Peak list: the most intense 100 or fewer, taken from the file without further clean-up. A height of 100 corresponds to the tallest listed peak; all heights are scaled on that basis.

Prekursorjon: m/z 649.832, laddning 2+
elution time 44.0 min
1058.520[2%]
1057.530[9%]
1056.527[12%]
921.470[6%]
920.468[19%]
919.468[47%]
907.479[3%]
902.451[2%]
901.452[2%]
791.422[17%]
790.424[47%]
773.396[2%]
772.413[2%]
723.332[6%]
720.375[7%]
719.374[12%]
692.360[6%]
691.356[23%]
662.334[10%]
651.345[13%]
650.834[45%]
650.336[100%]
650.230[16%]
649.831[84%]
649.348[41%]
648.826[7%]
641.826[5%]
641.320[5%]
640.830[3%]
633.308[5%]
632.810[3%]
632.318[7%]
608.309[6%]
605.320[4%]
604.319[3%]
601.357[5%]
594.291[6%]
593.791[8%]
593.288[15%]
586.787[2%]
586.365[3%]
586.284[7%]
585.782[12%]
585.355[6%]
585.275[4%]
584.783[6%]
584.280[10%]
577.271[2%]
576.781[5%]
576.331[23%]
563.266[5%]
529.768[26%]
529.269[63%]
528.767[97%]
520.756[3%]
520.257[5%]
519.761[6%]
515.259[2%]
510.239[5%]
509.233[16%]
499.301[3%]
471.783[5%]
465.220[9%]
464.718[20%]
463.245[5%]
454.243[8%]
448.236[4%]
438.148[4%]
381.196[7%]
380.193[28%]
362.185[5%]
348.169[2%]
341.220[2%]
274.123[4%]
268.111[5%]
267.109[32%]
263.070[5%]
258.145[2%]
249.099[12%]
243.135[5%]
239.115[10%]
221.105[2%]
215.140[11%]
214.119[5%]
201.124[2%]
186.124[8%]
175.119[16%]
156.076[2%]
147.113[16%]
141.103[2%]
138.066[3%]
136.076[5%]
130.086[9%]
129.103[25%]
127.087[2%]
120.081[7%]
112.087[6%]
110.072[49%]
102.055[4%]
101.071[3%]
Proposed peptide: LEHEVDLC[+57.0215]RK 0.99
Mods: carbamidomethylation on C8; Chemical formula: C54H91N17O18S; Monoisotopic mass: 1297.6449 Da; Explained intensity: 76%; Protein match: E3 ubiquitin-protein ligase HUWE1 (HUWE1, Q7Z6Z7); Neutral mass: 1297.649 Da; Stretches of unproven order: C8-R9
Assigned peaks:
- precursor²⁺ isotope, 650.336
- y8²⁺, 528.767
- precursor²⁺, 649.831
- y8²⁺ isotope, 529.269
- Imm-H, 110.072
- y7, 919.468
- y6, 790.424
- precursor²⁺ 2nd isotope, 650.834
- int(EH), 267.109
- b3, 380.193
- y8²⁺ 2nd isotope, 529.768
- y1-H2O, 129.103
- y4, 576.331
- y5, 691.356
- y7 isotope, 920.468
- y6 isotope, 791.422
- y1, 147.113
- b4, 509.233
- y9²⁺, 593.288
- y8, 1056.527
- int(EH-H2O), 249.099
- a2, 215.140
- y9-H2O²⁺, 584.280
- int(EH-CO), 239.115
- y8 isotope, 1057.530
- y1-NH3, 130.086
- y9²⁺ isotope, 593.791
- b3 isotope, 381.196
- y7 2nd isotope, 921.470
- y9²⁺ 2nd isotope, 594.291
- y8-H2O²⁺, 519.761
- Imm-R-NH3, 112.087
- b6, 723.332
- y9-H2O²⁺ isotope, 584.783
- y5 isotope, 692.360
- b5, 608.309
- y3, 463.245
- b3-H2O, 362.185
- b2, 243.135
- precursor-NH3²⁺ isotope, 641.826
- b9²⁺, 576.781
- precursor-NH3²⁺, 641.320
- int(EH) isotope, 268.111
- b4 isotope, 510.239
- Imm-E, 102.055
- int(LC[+57.0215]), 274.123
- precursor-H2O²⁺, 640.830
- y7-H2O, 901.452
- y6-NH3, 773.396
- y7-H2O isotope, 902.451
- y6-H2O, 772.413

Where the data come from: The sample was sourced from Homo sapiens. Proteins were subjected to digestion with trypsin. Fragmentation by HCD.